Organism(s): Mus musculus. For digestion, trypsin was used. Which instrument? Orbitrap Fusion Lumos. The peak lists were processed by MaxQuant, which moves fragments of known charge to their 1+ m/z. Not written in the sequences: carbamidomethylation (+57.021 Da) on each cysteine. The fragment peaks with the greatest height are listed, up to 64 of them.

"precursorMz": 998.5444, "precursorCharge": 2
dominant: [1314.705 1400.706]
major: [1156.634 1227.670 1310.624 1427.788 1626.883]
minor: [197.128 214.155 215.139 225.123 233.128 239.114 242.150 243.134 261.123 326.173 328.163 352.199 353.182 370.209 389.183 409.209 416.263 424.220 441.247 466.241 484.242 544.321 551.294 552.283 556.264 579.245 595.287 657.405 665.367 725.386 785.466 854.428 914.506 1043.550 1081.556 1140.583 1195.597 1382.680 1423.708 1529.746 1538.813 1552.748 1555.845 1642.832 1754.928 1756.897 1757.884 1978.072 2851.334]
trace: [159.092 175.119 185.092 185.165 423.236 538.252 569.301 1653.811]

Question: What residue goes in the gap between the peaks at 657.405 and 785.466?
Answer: gap=128.061; residue=glutamine (Q); residue mass=128.059

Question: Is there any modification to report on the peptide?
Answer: No.

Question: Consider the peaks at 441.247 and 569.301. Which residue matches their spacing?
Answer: Subtraction gives 128.054, which matches the residue mass of glutamine (Q) (128.059).

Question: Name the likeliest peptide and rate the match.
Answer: QIQAQISALEEQLQQIR [very strong]

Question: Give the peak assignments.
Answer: 175.119 y1 | 214.155 a2 | 215.139 int LE-CO | 225.123 b2-NH3 | 242.150 b2 | 243.134 int LE | 328.163 int QAQ | 352.199 b3-H2O | 353.182 b3-NH3 | 370.209 b3 | 416.263 y3 | 423.236 b4-H2O | 424.220 b4-NH3 | 441.247 b4 | 544.321 y4 | 551.294 b5-H2O | 552.283 b5-NH3 | 569.301 b5 | 657.405 y5 | 665.367 b6-NH3 | 785.466 y6 | 914.506 y7 | 1043.550 y8 | 1156.634 y9 | 1227.670 y10 | 1314.705 y11 | 1427.788 y12 | 1538.813 y13-NH3 | 1555.845 y13 | 1626.883 y14 | 1754.928 y15